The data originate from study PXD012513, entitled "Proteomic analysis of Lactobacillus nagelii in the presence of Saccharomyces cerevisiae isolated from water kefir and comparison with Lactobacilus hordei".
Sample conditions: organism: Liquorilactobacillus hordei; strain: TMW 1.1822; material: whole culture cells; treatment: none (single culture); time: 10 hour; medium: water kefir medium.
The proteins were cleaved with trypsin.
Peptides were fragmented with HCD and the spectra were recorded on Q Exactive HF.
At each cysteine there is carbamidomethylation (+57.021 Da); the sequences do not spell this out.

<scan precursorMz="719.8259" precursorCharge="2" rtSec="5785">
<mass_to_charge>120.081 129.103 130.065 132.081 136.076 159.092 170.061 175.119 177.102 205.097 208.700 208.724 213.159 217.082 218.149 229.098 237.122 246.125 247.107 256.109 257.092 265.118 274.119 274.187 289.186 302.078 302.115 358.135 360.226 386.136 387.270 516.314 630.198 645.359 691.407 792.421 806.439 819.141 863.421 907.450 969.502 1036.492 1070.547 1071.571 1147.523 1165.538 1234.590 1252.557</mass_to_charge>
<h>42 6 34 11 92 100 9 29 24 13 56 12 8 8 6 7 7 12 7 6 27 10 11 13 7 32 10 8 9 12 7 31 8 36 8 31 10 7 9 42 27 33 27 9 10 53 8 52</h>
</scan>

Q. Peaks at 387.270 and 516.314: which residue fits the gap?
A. The separation is 129.044, consistent with glutamate (E) at residue mass 129.043.

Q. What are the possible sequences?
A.
* WSEEDFEELVR 0.99

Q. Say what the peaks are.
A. 175.12 = y1, 274.19 = y2, 387.27 = y3, 516.31 = y4, 645.36 = y5, 792.42 = y6, 907.45 = y7, 1036.49 = y8, 1165.54 = y9, 1252.56 = y10, 274.12 = b2, 1147.52 = y9-H2O, 256.11 = b2-H2O, 246.13 = a2, 213.16 = int. LV, 217.08 = int. SE, 120.08 = immonium F, 159.09 = immonium W

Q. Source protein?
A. DUF3013 domain-containing protein (BSQ49_06625, A0A3Q8CXM7, Liquorilactobacillus hordei), residues 141 to 151.

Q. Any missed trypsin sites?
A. None present.